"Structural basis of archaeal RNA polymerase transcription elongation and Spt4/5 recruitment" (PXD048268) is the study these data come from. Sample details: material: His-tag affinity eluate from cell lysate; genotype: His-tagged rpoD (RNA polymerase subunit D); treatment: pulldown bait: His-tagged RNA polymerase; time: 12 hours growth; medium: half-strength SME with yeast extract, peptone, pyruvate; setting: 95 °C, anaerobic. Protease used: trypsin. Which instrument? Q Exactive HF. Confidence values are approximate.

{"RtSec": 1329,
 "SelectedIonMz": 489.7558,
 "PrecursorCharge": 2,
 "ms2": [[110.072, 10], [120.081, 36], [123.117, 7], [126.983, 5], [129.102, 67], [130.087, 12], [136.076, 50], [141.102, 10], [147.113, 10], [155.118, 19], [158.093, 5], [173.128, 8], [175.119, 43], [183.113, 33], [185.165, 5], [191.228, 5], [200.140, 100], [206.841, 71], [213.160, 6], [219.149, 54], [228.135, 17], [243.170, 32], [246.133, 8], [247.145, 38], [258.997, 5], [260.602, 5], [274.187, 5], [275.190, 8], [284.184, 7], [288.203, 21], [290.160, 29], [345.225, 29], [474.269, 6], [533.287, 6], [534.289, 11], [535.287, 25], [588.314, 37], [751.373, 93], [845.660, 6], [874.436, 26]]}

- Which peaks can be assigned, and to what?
  y(1) 175.119, y(2) 288.203, y(3) 345.225, y(4) 474.269, y(5) 588.314, y(6) 751.373, b(2) 228.135, y(1)-NH3 158.093, a(2) 200.140, Imm-Y 136.076

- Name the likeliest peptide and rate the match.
  NLYNEGIR
Estimated probability: 99%
Could also be: none

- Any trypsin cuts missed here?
  No missed cleavages.

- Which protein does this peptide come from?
  UDP-N-acetylglucosamine 2-epimerase (Non-hydrolyzing) (PFDSM3638_03955, A0A5C0XP68), residues 152 to 159.

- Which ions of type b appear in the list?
  b2.

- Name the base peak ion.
  That peak, m/z 200.140, is a(2): the first 2 residues (NL), charge 1+, minus CO.